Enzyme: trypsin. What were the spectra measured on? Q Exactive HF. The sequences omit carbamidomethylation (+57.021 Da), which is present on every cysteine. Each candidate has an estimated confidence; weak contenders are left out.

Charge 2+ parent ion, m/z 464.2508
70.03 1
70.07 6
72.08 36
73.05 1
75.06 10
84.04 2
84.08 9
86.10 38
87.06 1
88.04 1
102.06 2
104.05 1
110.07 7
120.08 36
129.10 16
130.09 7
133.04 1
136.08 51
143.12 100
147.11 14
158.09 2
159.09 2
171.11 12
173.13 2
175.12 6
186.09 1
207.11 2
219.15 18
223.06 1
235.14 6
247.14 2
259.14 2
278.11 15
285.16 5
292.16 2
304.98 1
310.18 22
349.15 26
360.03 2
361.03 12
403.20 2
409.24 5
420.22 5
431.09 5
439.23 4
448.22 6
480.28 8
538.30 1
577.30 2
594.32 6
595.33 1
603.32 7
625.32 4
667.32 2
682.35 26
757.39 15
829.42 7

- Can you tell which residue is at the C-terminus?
  It is lysine (K).

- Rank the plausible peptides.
  * GIYNAVYK, probability 99%

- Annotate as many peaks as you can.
  147.11 [y1]; 310.18 [y2]; 409.24 [y3]; 480.28 [y4]; 594.32 [y5]; 757.39 [y6]; 171.11 [b2]; 448.22 [b4]; 129.10 [y1-18]; 130.09 [y1-17]; 292.16 [y2-18]; 577.30 [y5-17]; 143.12 [a2]; 420.22 [a4]; 158.09 [int NA-28]; 186.09 [int NA]; 278.11 [int YN]; 285.16 [int NAV]; 349.15 [int YNA]; 72.08 [V immonium]; 84.08 [K-17 immonium]; 86.10 [L/I immonium]; 87.06 [N immonium]; 136.08 [Y immonium]

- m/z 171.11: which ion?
  m/z: 171.11 | Ion: b2 | Description: the first 2 residues (GI), charge 1+

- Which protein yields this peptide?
  Xaa-Pro dipeptidase (DPMN_175637, A0A9D4IG83), residues 305 to 312.

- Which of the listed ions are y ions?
  y1, y2, y3, y4, y5 and y6.